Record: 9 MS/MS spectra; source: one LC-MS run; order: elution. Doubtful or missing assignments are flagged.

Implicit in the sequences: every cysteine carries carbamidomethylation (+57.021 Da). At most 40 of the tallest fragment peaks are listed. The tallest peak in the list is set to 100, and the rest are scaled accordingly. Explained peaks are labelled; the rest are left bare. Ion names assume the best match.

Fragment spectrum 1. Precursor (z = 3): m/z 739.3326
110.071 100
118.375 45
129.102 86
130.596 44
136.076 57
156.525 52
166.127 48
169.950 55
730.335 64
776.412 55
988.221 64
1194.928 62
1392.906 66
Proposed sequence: unknown

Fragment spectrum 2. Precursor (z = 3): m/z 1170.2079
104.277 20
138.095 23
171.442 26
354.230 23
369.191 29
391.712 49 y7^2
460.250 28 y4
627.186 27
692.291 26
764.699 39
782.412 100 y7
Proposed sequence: IM[+15.9949]SAESSSSTETSVVSSSSVSNATFSGTPPQPTSR isolated at M+2
Match probability: 55%

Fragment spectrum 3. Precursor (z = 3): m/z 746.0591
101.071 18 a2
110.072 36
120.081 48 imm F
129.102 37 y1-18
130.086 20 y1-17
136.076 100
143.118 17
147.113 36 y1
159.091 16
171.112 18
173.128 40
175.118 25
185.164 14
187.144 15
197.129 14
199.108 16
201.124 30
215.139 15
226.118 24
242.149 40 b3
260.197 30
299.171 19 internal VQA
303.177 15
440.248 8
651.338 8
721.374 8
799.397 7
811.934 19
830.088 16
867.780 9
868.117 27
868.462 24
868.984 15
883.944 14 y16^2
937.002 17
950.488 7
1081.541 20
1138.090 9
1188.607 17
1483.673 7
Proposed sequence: AGIVQAVITEDSDLLAFGCKK isolated at M+1
Match probability: 50%
Also possible: AAQQLRAEKASYAEQLSMLK (confidence 20%)
The fragments do not clearly separate these candidates.

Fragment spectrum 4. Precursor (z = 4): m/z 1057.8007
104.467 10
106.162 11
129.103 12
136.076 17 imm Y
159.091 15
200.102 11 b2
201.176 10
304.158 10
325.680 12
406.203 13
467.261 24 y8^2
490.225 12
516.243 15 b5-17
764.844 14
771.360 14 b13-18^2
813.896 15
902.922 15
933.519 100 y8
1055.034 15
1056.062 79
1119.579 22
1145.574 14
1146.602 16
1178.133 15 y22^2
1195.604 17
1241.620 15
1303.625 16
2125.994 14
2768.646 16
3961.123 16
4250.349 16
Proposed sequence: QALGYLEQSYKN[+0.9840]YTLVTVFGNLHQAQLGGVPGTYQLVR isolated at M+1
Match probability: 30%
Also possible: QALGYLEQSYKNYTLVTVFGNLHQAQLGGVPGTYQLVR isolated at M+2 (confidence 20%); QALGYLEQ[+0.9840]SYKNYTLVTVFGNLHQAQLGGVPGTYQLVR isolated at M+1 (confidence 5%)
A deamidated peptide is hard to tell from a heavier isotope of the unmodified one.

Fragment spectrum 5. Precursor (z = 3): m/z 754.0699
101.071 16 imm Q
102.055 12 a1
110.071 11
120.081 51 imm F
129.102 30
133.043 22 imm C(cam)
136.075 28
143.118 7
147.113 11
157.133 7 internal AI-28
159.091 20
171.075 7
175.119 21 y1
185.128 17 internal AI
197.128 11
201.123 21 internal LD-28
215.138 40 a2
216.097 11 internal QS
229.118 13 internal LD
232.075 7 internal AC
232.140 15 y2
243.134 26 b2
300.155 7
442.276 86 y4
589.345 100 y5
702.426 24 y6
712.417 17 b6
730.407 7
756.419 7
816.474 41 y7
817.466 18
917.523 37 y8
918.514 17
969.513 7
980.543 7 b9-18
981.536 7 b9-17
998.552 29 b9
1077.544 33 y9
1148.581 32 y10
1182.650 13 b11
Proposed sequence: ELLDKIQSAIACTNIFPLGR isolated at M+1
Match probability: 60%
Also possible: ELLDKIQ[+0.9840]SAIACTNIFPLGR (confidence 5%)

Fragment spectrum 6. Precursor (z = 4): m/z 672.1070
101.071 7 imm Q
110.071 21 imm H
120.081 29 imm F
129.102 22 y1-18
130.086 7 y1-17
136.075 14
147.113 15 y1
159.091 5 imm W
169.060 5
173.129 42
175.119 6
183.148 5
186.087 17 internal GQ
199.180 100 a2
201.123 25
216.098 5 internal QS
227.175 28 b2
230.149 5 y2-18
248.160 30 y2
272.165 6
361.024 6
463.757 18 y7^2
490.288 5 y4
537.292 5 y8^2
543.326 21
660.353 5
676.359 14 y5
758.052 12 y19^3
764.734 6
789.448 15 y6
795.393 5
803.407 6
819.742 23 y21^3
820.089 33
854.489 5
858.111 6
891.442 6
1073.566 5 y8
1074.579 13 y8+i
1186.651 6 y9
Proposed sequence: LLGQSQDNEKELAALFHLWLETK isolated at M+2
Match probability: 85%
Intensity explained: 67% | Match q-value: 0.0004 | Protein's organism: Mus musculus | Order taken from the database: G3-Q4, S5-A14, L20-E21

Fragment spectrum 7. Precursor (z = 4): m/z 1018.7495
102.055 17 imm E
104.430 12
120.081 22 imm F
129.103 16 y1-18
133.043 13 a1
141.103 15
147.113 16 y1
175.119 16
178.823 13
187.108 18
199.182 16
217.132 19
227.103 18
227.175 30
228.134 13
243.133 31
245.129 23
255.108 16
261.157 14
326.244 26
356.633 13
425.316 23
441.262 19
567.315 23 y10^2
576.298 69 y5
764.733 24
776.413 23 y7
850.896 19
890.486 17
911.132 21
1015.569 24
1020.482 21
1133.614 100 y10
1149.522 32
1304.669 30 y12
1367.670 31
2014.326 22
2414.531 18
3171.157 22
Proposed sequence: CTNNQLGDVTALHQFPELEELNLEGNPFLTVSDNLK isolated at M+2
Match probability: 20%
Also possible: CTNN[+0.9840]QLGDVTALHQFPELEELNLEGNPFLTVSDNLK isolated at M+1 (confidence 15%); CTN[+0.9840]NQLGDVTALHQFPELEELNLEGNPFLTVSDNLK isolated at M+1 (confidence 15%)
A deamidated peptide is hard to tell from a heavier isotope of the unmodified one.

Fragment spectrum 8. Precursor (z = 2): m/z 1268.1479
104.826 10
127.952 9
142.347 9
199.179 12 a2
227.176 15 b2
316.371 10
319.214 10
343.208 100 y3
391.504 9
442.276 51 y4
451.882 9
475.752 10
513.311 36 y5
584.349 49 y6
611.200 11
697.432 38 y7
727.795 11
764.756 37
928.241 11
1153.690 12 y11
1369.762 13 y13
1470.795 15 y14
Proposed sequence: LLEQGCTDFTTDLETILAAVPAR isolated at M+1
Match probability: 90%
Intensity explained: 70% | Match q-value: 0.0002 | Protein's organism: Mus musculus | Order taken from the database: E3-F9, T11-D12, L13-I16, P21-R23

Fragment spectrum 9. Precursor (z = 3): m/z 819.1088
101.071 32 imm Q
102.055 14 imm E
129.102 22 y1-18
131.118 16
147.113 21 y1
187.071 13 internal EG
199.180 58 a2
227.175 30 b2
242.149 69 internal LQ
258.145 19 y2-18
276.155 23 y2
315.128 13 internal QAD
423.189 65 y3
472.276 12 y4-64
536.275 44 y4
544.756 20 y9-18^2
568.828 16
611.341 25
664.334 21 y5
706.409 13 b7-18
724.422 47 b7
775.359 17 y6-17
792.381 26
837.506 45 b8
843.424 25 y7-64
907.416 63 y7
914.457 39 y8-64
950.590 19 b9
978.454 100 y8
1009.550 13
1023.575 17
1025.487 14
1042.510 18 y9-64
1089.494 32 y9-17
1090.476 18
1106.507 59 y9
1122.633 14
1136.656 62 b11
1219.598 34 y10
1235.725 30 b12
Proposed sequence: ILGPLTEILEGVLQADQQLM[+15.9949]EK isolated at M+1
Match probability: 99%
Intensity explained: 87% | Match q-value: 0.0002 | Protein's organism: Mus musculus | Order taken from the database: G3-E7, E10-G11, D16-Q17

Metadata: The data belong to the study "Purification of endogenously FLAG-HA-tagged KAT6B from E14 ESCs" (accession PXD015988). Species sampled: Mus musculus. The sample: strain: E14 embryonic stem cells; material: nuclear extract; genotype: endogenous N-terminal FLAG-HA-tagged Kat6b; treatment: FLAG affinity purification, bait KAT6B; extract: anti-FLAG pull-down eluate, in-gel trypsin digest. The digest was prepared with trypsin. Instrument used: Orbitrap Fusion Lumos. Fragmentation used: HCD.